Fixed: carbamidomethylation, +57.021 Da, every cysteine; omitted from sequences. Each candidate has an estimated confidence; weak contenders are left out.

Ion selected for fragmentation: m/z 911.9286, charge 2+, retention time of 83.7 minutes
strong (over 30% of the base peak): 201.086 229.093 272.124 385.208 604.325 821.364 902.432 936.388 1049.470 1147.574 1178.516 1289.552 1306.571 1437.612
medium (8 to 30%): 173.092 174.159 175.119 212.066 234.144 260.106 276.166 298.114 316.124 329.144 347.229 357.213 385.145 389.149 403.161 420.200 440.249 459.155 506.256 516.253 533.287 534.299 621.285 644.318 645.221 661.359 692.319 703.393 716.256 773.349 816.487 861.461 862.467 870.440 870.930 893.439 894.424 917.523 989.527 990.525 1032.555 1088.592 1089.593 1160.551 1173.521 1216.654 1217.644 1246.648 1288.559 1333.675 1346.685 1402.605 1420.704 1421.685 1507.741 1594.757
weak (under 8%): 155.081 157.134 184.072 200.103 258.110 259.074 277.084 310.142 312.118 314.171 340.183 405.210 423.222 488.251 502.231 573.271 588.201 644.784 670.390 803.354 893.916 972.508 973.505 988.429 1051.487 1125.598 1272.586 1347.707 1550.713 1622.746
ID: NNSSSSVDDTIVALNMR
Estimated confidence: 99%
Molecular formula: C72H123N23O30S | Precursor error: -5.5 ppm | Share of listed intensity explained: 25% | Precursor neutral mass: 1821.843 Da | Stretches of unproven order: N15-M16
Identified fragments: [(175.12, "y1+"), (420.20, "y3+"), (533.29, "y4+"), (604.33, "y5+"), (703.39, "y6+"), (816.49, "y7+"), (917.52, "y8+"), (1032.56, "y9+"), (1147.57, "y10+"), (1246.65, "y11+"), (1333.68, "y12+"), (1420.70, "y13+"), (1507.74, "y14+"), (1594.76, "y15+"), (229.09, "b2+"), (316.12, "b3+"), (403.16, "b4+"), (516.25, "y4-NH3+"), (212.07, "b2-NH3+"), (298.11, "b3-H2O+"), (385.15, "b4-H2O+"), (1272.59, "b13-H2O+")]
Likely interfering peptide: AEALMQELDEADTETR, 2+, precursor 911.40. Ions: b2+ 201.09, b3+ 272.12, y2+ 276.17, b4+ 385.21, y3+ 405.21, y4+ 506.26, y5+ 621.29, y6+ 692.32, b7+ 773.35, y7+ 821.36, y8+ 936.39, y9+ 1049.47, y10+ 1178.52, y11+ 1306.57, y12+ 1437.61

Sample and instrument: Sample species: Cricetulus griseus. Recorded for this sample: strain: CHO-K1 (monoclonal antibody producing); material: cells; medium: SFM-II; treatment: 37 °C (no shift). Enzyme: trypsin. The measurements used Orbitrap Eclipse as the mass spectrometer and HCD for fragmentation.